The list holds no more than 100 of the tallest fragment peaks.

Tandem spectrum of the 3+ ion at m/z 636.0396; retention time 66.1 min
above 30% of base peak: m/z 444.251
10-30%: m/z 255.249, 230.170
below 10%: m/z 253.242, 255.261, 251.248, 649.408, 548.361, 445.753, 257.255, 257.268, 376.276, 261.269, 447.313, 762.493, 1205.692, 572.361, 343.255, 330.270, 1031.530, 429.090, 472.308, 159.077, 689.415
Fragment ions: 376.276: y1 +K[TMT6plex] | 447.313: y2 +A | 548.361: y3 +T | 649.408: y4 +T | 762.493: y5 +I | 159.077: b2 +TG | 1031.530: b8 | 230.170: tag ion
Proposed peptide: TGSNK[TMT6plex]QEGIITTAK[TMT6plex] 90%
PTMs: a TMT 6/10/11-plex tag on K5 and a TMT 6/10/11-plex tag on K14; Elemental formula: C76[13C]8H146N20[15N]2O27; Error: +1.7 ppm; Explained intensity: 18%; Observed mass: 1905.097 Da

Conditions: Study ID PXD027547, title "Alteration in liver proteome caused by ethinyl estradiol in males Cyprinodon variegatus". The sample was taken from Cyprinodon variegatus. Sample details: run type: fraction series; material: liver; sex: male; TMT mix: 5 ethinyl estradiol 100 ng/L pools and 5 solvent control (DMSO) pools; time: 7 days exposure. Peptides were generated by digestion with trypsin. Acquired on LTQ Orbitrap Elite.